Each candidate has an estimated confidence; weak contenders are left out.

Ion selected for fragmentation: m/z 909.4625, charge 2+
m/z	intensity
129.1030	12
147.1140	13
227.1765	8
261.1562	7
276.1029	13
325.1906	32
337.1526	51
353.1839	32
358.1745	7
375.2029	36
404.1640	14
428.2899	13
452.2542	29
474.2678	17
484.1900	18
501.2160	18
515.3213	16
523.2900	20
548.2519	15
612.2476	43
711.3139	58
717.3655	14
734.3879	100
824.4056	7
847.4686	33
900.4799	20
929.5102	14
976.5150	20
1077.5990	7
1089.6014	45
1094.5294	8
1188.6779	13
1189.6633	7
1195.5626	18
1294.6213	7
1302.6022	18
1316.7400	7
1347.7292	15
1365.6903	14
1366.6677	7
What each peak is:
m/z 147.11: y1
m/z 261.16: y2
m/z 375.20: y3
m/z 474.27: y4
m/z 734.39: y6
m/z 847.47: y7
m/z 976.52: y8
m/z 1089.60: y9
m/z 1188.68: y10
m/z 1316.74: y11
m/z 129.10: y1-H2O
m/z 358.17: y3-NH3
m/z 717.37: y6-NH3
m/z 337.15: b3-H2O
m/z 484.19: b4-H2O
m/z 612.25: b5-H2O
m/z 711.31: b6-H2O
m/z 824.41: b7-H2O
m/z 276.10: QM(+15.99) internal
m/z 404.16: QM(+15.99)Q internal
m/z 501.22: PQM(+15.99)Q internal
Proposed peptides:
* EPQM(+15.99)QVLELPYVNNK | 0.99
Mods: oxidation on M4; Chemical formula: C80H128N20O26S; Calculated monoisotopic mass: 1816.9029 Da; Neutral mass: 1816.910 Da; Order taken from the database: E1-M4, P10-Y11

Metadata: The sample under study is from Homo sapiens. Proteolytic enzyme: trypsin. The fragmentation method was HCD.